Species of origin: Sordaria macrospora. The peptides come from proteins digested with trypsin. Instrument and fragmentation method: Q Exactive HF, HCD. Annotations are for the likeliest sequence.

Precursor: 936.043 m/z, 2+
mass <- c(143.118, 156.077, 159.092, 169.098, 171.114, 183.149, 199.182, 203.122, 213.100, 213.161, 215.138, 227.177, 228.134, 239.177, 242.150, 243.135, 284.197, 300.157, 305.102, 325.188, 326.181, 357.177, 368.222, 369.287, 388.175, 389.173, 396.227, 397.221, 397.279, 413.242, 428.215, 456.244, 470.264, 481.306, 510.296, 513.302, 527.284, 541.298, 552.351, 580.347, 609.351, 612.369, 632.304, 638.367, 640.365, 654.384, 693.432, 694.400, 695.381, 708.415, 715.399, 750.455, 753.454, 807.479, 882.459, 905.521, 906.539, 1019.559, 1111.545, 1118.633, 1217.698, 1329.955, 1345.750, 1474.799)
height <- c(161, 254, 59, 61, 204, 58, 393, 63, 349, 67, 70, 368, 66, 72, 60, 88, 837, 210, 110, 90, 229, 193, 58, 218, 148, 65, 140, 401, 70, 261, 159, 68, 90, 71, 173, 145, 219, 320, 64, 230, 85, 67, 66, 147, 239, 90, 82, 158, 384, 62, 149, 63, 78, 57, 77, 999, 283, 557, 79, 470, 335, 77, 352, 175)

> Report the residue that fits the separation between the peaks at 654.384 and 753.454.
Gap of 99.070 observed, consistent with residue mass 99.068 for valine (V).

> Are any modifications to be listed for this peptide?
No modification to report.

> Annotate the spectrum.
  156.077 y1 +H
  213.100 y2 +G
  326.181 y3 +L
  397.221 y4 +A
  510.296 y5 +I
  638.367 y7 +GA
  695.381 y8 +G
  905.521 y10 +PL
  1019.559 y11 +N
  1118.633 y12 +V
  1217.698 y13 +V
  609.351 y13^2
  1345.750 y15 +GA
  1474.799 y16 +E
  227.177 b2 +IL
  284.197 b3 +G
  397.279 b4 +L
  654.384 b7 +EGA
  753.454 b8 +V
  199.182 a2
  369.287 a4
  143.118 internal-LG-28
  171.114 internal-LG
  215.138 internal-LE-28
  228.134 internal-GAV
  242.150 internal-GAI
  243.135 internal-LE
  300.157 internal-GLE
  325.188 internal-NPL
  357.177 internal-GLEG
  396.227 internal-PLGGA
  413.242 internal-LGLE

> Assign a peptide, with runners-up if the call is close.
ILGLEGAVVNPLGGAIALGH
Chance of being right: 99%